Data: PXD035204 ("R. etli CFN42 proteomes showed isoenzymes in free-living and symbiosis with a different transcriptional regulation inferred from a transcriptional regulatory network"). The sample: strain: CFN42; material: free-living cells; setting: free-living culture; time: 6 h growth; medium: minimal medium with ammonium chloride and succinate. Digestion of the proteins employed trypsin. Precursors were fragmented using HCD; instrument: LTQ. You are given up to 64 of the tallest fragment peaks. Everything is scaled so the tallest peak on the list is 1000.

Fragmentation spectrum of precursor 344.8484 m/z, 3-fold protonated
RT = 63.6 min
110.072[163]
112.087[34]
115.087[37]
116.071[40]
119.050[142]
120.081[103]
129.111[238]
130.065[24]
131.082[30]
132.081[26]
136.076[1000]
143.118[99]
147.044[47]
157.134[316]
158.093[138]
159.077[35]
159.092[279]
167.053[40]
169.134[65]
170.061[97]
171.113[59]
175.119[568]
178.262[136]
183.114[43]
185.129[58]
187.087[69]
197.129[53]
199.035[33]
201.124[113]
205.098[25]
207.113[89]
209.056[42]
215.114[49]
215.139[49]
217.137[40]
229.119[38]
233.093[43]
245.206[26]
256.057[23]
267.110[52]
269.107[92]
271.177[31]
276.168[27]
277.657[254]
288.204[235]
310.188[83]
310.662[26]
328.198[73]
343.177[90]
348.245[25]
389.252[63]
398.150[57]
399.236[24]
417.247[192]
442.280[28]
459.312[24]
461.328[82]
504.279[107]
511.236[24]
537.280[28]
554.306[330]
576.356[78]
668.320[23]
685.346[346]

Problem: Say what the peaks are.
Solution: 175.119 = y1; 288.204 = y2; 417.247 = y3; 554.306 = y4; 277.657 = y4 2+; 685.346 = y5; 343.177 = y5 2+; 229.119 = y5 3+; 158.093 = y1-NH3; 271.177 = y2-NH3; 399.236 = y3-H2O; 537.280 = y4-NH3; 668.320 = y5-NH3; 207.113 = a2; 157.134 = int AI-CO; 185.129 = int AI; 267.110 = int HE; 269.107 = int MH; 398.150 = int MHE; 511.236 = int IMHE; 110.072 = immonium H; 112.087 = immonium R-NH3; 136.076 = immonium Y

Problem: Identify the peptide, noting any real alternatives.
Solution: YAIMHELR, 99%